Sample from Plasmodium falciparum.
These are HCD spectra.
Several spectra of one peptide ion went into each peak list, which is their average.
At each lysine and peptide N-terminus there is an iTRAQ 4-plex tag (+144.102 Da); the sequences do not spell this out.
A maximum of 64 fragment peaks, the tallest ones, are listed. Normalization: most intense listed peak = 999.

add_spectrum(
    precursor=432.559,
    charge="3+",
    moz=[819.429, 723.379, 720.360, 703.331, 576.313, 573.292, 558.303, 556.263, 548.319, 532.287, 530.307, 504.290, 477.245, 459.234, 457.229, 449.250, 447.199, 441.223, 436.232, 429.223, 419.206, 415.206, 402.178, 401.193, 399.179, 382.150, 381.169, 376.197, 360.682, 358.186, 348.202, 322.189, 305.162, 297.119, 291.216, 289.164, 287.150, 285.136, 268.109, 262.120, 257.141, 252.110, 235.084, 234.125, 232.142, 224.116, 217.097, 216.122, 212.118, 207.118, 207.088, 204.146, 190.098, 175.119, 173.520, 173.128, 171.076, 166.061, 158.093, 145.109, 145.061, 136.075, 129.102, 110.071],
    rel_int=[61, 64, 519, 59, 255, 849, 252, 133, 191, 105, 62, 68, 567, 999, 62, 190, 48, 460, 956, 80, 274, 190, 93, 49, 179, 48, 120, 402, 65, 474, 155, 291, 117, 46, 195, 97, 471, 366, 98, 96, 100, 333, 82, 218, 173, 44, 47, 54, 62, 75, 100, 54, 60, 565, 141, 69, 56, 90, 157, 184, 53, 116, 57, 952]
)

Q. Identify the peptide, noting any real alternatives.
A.
  SGSTVFHNFR: 0.99

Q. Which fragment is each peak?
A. b4-18 459.234, y3 436.232, immonium H 110.071, y4 573.292, b4 477.245, y1 175.119, y5 720.360, b3-18 358.186, y4^2+ 287.150, b3 376.197, internal FH 285.136, internal HN 252.110, y2 322.189, y3-17 419.206, b5 576.313, b5-18 558.303, internal NF-28 234.125, a5 548.319, a4 449.250, cleaved tag 145.109, internal FHN 399.179, b1 232.142, y1-17 158.093, a3 348.202, y4-17 556.263, y2-17 305.162, internal FH-28 257.141, b2 289.164, internal NF 262.120, y5^2+ 360.682, b6 723.379, y6 819.429, y5-17 703.331, a1 204.146, internal GS 145.061, internal HN-28 224.116

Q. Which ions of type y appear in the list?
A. y1, y2, y3, y4, y5 and y6.

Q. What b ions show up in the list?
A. b1, b2, b3, b4, b5 and b6.

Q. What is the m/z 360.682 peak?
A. What appears at m/z 360.682 is y5^2+, namely the last 5 residues (FHNFR), charge 2+.